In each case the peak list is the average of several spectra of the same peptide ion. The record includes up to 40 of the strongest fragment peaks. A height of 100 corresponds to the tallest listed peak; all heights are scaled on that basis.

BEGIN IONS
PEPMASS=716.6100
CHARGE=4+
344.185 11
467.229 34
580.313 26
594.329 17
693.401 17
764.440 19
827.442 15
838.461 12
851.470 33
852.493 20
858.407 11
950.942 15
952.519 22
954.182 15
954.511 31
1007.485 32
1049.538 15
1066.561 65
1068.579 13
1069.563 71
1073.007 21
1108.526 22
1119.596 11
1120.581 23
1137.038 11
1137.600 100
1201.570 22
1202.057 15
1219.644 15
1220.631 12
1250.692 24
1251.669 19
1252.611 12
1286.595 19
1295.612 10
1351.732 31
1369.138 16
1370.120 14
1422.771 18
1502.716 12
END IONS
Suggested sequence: DFNALM(+15.99)VGETSFLATLANTSALLYER
Assignment confidence: 90%
Mods: oxidation on M6 | Elemental formula: C127H199N31O42S | Calculated mass: 2862.4110 Da | Explained intensity: 55% | Cleavages seen: 11 of 25 | Residues the ladder does not order: D1-L13, Y24-R26
Explained peaks:
mz,ion
467.23,y_3
580.31,y_4
693.40,y_5
764.44,y_6
851.47,y_7
952.52,y_8
1066.56,y_9
1137.60,y_10
1250.69,y_11
1351.73,y_12
1422.77,y_13
1049.54,y_9-NH3
1119.60,y_10-H2O
1120.58,y_10-NH3
1069.56,y_20-H2O 2+

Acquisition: organism=Escherichia coli. Note that fragmentation was by HCD.